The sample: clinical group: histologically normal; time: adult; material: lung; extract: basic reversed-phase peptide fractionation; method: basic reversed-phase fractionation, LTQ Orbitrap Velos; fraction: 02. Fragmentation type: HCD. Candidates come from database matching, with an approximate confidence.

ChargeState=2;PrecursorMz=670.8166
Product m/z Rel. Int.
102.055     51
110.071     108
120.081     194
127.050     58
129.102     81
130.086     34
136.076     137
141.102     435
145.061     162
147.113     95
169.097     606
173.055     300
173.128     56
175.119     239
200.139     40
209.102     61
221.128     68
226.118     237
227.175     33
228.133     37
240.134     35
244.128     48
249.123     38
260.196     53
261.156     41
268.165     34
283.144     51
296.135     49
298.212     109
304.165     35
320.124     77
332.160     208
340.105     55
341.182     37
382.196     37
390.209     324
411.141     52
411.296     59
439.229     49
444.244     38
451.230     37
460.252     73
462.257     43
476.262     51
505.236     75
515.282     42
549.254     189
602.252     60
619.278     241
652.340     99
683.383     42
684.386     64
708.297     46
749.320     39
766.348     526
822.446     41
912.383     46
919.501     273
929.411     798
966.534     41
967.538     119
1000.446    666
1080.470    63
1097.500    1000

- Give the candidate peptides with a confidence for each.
  [+43.0058]-TVPAYFNDSQR, 99%

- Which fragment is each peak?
  - imm F, 120.081
- imm Y, 136.076
- internal PA-CO, 141.102
- b1, 145.061
- internal PA, 169.097
- y1, 175.119
- b2-H2O, 226.118
- b2, 244.128
- internal VPA, 268.165
- internal PAY, 332.160
- b3, 341.182
- y3, 390.209
- y4, 505.236
- y9(2+), 549.254
- y5-NH3, 602.252
- y5, 619.278
- internal PAYFND, 708.297
- y6-NH3, 749.320
- y6, 766.348
- y7-NH3, 912.383
- y7, 929.411
- y8, 1000.446
- y9-NH3, 1080.470
- y9, 1097.500

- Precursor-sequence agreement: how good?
  Theoretical m/z = 670.8151, thus error = +2.2 ppm.

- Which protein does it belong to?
  Heat shock-related 70 kDa protein 2 (HSPA2, P54652), residues 146 to 156 (other genes whose proteins hold it: 6).

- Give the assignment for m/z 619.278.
  That's y5 at m/z 619.278, in other words the last 5 residues (NDSQR), charge 1+.